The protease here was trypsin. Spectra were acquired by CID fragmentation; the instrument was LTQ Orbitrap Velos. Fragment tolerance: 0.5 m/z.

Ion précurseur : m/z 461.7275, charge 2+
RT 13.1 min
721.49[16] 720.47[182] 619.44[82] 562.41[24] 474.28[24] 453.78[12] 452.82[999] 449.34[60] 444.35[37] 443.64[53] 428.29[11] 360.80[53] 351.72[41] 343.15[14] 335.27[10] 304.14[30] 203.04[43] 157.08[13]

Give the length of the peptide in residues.
Residues: 9.

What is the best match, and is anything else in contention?
SDTGINTSK - confident

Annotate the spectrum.
335.27 → y3
449.34 → y4
562.41 → y5
619.44 → y6
720.47 → y7
360.80 → y7(2+)
203.04 → b2
304.14 → b3
474.28 → b5
351.72 → y7-H2O(2+)
343.15 → b4-H2O
452.82 → prec-H2O(2+)
721.49 → y7 iso1

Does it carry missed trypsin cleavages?
Zero missed sites.